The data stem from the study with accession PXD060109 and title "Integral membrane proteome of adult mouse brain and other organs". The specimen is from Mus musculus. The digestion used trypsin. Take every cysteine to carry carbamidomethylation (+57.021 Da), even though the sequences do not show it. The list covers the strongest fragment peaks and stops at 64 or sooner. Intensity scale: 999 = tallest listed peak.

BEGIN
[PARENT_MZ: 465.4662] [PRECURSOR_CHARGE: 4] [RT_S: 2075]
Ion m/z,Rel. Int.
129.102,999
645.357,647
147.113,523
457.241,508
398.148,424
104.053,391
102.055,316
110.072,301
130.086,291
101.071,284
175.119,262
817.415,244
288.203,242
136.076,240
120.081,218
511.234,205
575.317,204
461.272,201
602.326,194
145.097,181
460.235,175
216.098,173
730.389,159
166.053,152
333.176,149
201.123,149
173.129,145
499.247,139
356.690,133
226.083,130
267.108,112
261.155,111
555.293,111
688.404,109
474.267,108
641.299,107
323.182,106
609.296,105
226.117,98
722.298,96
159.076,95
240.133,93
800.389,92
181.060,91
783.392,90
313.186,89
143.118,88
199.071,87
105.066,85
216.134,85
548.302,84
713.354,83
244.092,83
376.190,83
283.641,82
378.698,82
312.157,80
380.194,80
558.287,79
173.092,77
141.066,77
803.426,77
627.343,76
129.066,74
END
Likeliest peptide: MEHIMNENSQPSKADK - secure, 99%
Modified residues: none
Molecular formula: C75H123N23O28S2
Theoretical neutral mass: 1857.8349 Da
Taxon: Mus musculus
Precursor neutral mass: 1857.836 Da
Residues whose order the peaks leave open: M1-H3, N6-Q10, A14-D15
Identified fragments: y1 = 147.113, y3 = 333.176, y4 = 461.272, y5 = 548.302, y6 = 645.357, y6²⁺ = 323.182, y11²⁺ = 609.296, b3 = 398.148, b4 = 511.234, y1-H2O = 129.102, y1-NH3 = 130.086, y6-H2O = 627.343, y7-NH3²⁺ = 378.698, PSK internal = 313.186, EHI internal = 380.194, immonium Q = 101.071, immonium E = 102.055, immonium M = 104.053, immonium H = 110.072